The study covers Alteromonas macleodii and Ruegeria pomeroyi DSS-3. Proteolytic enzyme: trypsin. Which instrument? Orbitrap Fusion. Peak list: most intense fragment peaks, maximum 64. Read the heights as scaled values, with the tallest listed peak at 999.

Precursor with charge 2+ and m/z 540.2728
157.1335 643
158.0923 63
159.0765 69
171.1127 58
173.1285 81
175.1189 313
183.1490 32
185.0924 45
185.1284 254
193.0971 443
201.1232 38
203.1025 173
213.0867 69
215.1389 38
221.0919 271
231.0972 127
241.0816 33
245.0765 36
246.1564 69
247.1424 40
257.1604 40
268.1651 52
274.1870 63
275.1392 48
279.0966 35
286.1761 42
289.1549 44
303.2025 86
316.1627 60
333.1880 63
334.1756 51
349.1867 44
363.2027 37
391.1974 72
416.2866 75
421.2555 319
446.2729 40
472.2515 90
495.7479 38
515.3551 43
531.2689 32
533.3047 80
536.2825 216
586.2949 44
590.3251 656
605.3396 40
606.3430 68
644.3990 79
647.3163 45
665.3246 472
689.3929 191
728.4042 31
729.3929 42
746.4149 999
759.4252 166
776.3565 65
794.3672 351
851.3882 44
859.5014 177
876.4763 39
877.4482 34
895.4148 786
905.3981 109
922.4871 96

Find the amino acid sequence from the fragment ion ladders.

The precursor has m/z 540.2728 and charge 2+, which gives a neutral mass of 1078.531 Da.

y ladder (C-terminus first), start = water + proton (19.018):
y1 175.1189: +156.1011 = R
y2 274.1870: +99.0681 = V
y3 421.2555: +147.0685 = F
y4 536.2825: +115.0270 = D
y5 665.3246: +129.0421 = E
y6 794.3672: +129.0426 = E
y7 895.4148: +101.0476 = T
Between the last y ion and the whole peptide (MH+): 184.12 = a gap that fits A + L/I (order open)

Reading from the N-terminal end, the b series starts at a proton (1.007):
b2 185.1284: +184.1211 = a gap that fits A + L/I (order open)
b3 286.1761: +101.0477 = T

Putting the steps together: [gap 184.1211]TEEDFVR. This is not a full sequence.

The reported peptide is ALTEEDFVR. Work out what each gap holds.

184.1211 Da is AL, whose residues add up to 184.121.
Whole peptide: calculated 1078.529 Da, measured 1078.531.

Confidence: 0.99
Annotated peaks: 157.1335 a2, 158.0923 y1-17, 175.1189 y1, 185.1284 b2, 203.1025 internal-TE-28, 213.0867 internal-TE-18, 215.1389 internal-LT, 231.0972 internal-TE, 245.0765 internal-ED, 247.1424 internal-FV, 257.1604 y2-17, 268.1651 b3-18, 274.1870 y2, 286.1761 b3, 421.2555 y3, 495.7479 y8-18(2+), 531.2689 prec-18(2+), 536.2825 y4, 647.3163 y5-18, 665.3246 y5, 776.3565 y6-18, 794.3672 y6, 895.4148 y7
Likely also present: GYIGVGSLGTR (2+, m/z 540.30): 221.0919 b2, 333.1880 y3, 334.1756 b3, 391.1974 b4, 446.2729 y4, 533.3047 y5, 590.3251 y6, 689.3929 y7, 746.4149 y8, 859.5014 y9